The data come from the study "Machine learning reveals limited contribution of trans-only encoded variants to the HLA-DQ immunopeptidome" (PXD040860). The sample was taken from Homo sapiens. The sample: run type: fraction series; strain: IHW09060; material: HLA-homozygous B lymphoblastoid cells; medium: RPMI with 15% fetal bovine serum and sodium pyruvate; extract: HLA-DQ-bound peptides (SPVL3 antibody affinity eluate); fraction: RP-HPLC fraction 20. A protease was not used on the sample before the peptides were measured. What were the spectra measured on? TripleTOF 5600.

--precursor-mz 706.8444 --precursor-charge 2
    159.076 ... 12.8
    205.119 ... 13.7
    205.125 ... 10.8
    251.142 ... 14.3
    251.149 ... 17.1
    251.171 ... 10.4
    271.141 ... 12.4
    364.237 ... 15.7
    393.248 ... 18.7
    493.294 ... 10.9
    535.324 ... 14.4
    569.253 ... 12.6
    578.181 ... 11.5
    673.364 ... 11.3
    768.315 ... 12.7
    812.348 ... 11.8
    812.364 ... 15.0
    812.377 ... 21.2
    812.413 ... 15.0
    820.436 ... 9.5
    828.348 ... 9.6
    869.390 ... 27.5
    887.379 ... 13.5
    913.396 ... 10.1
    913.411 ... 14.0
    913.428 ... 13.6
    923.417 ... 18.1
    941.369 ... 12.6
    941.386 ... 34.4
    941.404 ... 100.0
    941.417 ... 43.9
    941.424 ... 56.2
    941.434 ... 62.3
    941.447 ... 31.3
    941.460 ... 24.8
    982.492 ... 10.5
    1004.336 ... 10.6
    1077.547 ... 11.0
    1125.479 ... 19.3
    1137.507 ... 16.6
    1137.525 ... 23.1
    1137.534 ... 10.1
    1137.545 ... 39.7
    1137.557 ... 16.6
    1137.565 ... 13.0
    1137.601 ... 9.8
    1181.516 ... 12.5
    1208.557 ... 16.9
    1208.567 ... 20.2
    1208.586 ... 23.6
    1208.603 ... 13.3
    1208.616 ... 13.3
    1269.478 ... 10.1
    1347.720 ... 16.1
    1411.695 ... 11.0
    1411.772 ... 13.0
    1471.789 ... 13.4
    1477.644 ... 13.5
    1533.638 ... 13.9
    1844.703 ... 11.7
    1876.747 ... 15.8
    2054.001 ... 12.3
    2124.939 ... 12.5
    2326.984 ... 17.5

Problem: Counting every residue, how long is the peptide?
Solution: Length: 13 residues.

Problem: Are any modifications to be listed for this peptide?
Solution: No, there is none to report.

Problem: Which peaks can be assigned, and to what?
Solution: y2 205.119, b2 251.149, b3 364.237, b10++ 569.253, b7 812.364, a8 913.411, b8-H2O 923.417, b8 941.404, b10 1137.525, b11 1208.557

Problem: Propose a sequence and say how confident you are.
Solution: IHLETCDEPVASV
Confidence: confident

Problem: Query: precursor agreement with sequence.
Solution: The mass error is +6.3 ppm, as the calculated m/z is 706.8399.

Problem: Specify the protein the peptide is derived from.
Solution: Calsyntenin-1 (CLSTN1, O94985), residues 287 to 299.